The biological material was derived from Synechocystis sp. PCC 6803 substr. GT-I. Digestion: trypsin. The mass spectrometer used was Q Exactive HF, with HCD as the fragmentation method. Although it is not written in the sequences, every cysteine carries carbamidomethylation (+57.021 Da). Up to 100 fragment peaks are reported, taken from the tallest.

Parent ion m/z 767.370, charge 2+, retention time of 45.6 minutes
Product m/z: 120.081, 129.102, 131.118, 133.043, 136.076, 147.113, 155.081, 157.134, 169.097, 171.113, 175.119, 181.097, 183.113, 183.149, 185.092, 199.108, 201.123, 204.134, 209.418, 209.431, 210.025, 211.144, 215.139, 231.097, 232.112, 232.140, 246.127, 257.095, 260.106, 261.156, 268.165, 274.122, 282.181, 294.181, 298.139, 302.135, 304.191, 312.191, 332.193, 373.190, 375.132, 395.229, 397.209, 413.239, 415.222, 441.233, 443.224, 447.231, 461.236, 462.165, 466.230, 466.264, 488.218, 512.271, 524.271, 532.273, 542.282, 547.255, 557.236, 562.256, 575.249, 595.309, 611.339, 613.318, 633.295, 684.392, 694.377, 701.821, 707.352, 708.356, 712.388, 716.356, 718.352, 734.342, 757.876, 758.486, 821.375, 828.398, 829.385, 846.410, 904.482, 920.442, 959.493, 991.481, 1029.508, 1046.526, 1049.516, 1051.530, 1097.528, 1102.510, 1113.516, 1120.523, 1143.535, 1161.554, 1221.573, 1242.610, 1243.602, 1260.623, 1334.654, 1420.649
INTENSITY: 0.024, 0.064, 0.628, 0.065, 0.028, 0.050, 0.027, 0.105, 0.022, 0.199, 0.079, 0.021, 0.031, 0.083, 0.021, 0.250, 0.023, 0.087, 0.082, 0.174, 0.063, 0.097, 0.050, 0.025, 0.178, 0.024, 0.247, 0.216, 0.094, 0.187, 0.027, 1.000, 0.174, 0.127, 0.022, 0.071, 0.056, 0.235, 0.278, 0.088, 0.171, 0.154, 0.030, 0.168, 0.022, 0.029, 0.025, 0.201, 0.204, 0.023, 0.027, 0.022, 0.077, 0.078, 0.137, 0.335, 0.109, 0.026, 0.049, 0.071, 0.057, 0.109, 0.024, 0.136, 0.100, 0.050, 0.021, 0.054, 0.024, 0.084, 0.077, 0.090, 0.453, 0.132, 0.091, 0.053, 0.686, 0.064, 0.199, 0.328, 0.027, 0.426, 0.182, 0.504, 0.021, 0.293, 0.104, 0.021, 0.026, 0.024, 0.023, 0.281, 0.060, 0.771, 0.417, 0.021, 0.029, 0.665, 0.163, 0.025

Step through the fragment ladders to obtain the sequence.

Precursor: m/z 767.370; charge: 2+; neutral mass: 1532.725 Da.

From a start of water plus a proton (19.018), the y ions read from the C-terminal end:
y1 147.113: +128.095 = K
y2 204.134: +57.021 = G
y3 261.156: +57.022 = G
y4 332.193: +71.037 = A
y5 461.236: +129.043 = E
y6 532.273: +71.037 = A
y7 718.352: +186.079 = W
y8 846.410: +128.058 = Q
y9 959.493: +113.083 = L/I
y10 1046.526: +87.033 = S
y11 1161.554: +115.028 = D
y12 1260.623: +99.069 = V
y13 1420.649: +160.026 = C(+57.02)
Last y ion to MH+: 113.08 = L/I

Reading the b ions from the N-terminus, with a proton (1.007) as the start:
b2 274.122: +273.115 = possibly C(+57.02) + L/I, or S + W
b3 373.190: +99.068 = V
b4 488.218: +115.028 = D
b5 575.249: +87.031 = S

The matching peptide is LCVDSLQWAEAGGK; 1532.729 Da is its calculated mass. Telling L from I takes more than these masses.

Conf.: almost certain
Peak identities:
| m/z | ion |
|---|---|
| 129.102 | y1-18 |
| 133.043 | imm C(cam) |
| 147.113 | y1 |
| 183.113 | int. SL-18 |
| 201.123 | int. SL |
| 204.134 | y2 |
| 232.112 | int. CV-28 |
| 246.127 | a2 |
| 260.106 | int. CV |
| 261.156 | y3 |
| 274.122 | b2 |
| 302.135 | int. VDS |
| 332.193 | y4 |
| 373.190 | b3 |
| 375.132 | int. CVD |
| 415.222 | int. VDSL |
| 443.224 | y5-18 |
| 461.236 | y5 |
| 462.165 | int. CVDS |
| 488.218 | b4 |
| 532.273 | y6 |
| 547.255 | a5 |
| 557.236 | b5-18 |
| 575.249 | b5 |
| 701.821 | y13-18^2 |
| 718.352 | y7 |
| 828.398 | y8-18 |
| 829.385 | y8-17 |
| 846.410 | y8 |
| 959.493 | y9 |
| 1029.508 | y10-17 |
| 1046.526 | y10 |
| 1143.535 | y11-18 |
| 1161.554 | y11 |
| 1242.610 | y12-18 |
| 1243.602 | y12-17 |
| 1260.623 | y12 |
| 1420.649 | y13 |